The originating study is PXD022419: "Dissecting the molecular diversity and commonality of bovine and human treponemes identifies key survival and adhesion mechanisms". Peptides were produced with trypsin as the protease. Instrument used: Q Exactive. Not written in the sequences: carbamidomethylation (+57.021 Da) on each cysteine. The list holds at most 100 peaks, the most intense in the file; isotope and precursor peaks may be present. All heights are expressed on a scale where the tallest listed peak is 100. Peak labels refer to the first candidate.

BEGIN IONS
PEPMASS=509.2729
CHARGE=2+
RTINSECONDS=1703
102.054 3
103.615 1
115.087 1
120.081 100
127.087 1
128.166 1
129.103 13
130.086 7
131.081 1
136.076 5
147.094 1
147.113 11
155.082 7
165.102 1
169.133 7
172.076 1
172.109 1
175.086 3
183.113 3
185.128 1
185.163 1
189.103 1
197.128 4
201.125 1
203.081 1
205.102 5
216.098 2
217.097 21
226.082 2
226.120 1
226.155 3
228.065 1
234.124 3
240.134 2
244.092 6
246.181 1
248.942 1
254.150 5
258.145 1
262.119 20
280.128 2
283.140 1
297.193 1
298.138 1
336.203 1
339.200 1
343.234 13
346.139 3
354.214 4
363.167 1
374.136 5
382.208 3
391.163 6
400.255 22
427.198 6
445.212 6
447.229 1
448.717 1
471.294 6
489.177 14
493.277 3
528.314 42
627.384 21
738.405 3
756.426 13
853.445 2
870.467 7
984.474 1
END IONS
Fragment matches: immonium E (102.054), immonium F (120.081), int(GP-CO) (127.087), y1-H2O (129.103), y1-NH3 (130.086), y1 (147.113), int(GP) (155.082), int(PV-CO) (169.133), int(PV) (197.128), int(NE-CO) (216.098), int(NE-H2O) (226.082), int(AGP) (226.120), a2 (234.124), int(NE) (244.092), y2 (246.181), int(GPV) (254.150), b2 (262.119), int(GAGP) (283.140), y3 (343.234), a3 (363.167), b3-NH3 (374.136), b3 (391.163), y4 (400.255), y5 (471.294), y6 (528.314), y7 (627.384), y8 (756.426), y9-NH3 (853.445), y9 (870.467)
Ranked matches:
- FNEVGAGPVK - 0.99
Molecular formula: C46H72N12O14
Calculated monoisotopic mass: 1016.5291 Da
Mass error: +2.1 ppm
Protein: Oligopeptide ABC transporter substrate-bindingprotein (TPE_2092, S6A4N0)
Position in protein: 348-357
Order not fixed by the main ion series: none